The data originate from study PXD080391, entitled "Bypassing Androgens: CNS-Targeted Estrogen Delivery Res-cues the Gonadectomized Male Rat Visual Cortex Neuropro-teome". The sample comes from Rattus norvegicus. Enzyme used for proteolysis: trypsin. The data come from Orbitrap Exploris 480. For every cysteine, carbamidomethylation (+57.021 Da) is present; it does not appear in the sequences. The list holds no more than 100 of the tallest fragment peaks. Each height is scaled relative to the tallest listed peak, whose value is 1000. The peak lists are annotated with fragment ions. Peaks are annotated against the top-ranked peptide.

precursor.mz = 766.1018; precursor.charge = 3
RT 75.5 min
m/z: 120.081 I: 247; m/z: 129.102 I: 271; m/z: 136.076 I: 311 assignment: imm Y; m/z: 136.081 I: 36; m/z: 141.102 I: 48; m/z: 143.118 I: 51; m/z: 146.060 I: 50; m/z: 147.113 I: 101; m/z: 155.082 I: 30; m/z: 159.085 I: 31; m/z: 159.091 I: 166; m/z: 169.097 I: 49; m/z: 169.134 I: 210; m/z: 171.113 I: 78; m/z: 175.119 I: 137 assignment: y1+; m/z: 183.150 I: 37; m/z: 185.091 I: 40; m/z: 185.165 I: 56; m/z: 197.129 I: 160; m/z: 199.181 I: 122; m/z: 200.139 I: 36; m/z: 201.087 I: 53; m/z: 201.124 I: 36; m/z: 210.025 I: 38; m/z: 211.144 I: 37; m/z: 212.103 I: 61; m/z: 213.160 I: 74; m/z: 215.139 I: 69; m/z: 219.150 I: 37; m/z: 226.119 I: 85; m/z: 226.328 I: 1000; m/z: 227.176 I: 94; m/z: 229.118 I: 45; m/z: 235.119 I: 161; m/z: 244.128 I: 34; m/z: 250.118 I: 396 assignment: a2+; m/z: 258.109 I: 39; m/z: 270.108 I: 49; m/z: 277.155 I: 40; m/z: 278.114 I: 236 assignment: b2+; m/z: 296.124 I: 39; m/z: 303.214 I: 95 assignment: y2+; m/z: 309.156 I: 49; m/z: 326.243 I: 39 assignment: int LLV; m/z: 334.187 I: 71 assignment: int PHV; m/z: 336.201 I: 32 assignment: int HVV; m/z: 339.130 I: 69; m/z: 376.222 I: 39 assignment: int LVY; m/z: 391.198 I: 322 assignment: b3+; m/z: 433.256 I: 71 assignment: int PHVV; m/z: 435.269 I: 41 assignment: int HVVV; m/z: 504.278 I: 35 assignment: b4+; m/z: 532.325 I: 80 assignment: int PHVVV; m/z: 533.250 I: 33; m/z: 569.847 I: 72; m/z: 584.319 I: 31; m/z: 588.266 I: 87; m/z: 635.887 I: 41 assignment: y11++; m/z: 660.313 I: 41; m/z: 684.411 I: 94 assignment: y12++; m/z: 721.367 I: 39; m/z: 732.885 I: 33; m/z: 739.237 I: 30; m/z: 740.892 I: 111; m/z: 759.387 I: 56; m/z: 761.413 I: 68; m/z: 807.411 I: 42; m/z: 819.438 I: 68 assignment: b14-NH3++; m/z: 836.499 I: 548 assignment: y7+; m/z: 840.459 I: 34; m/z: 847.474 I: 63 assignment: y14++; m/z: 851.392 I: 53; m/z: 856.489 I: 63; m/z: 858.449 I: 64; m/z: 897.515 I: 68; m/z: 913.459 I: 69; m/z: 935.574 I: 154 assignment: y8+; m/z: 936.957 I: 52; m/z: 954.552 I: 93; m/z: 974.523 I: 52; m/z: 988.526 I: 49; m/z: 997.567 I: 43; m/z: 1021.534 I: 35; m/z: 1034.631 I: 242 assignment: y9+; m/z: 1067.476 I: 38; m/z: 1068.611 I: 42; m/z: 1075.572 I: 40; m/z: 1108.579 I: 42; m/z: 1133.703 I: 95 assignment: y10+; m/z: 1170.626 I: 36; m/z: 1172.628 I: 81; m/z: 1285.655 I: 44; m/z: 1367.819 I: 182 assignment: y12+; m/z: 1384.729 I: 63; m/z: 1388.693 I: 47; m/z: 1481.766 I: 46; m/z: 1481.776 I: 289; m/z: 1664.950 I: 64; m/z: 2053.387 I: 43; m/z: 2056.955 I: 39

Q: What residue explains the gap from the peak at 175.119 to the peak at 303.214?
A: A residue mass of 128.095, that of lysine (K), matches the observed gap of 128.095.

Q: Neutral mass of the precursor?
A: With 1.00728 as the proton mass, (m/z − 1.00728) × 3 = 2295.284 Da.

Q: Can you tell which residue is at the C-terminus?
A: R (arginine).

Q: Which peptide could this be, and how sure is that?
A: NYLLVYYPHVVVPPLPEKR (confidence 0.99)
Further peaks fit a co-eluting peptide: ILPVFDEPPNPTNVEESLKR (3+, m/z 765.41): 227.176 is b2+; 761.413 is y6+; 974.523 is y8+; 1075.572 is y9+; 1172.628 is y10+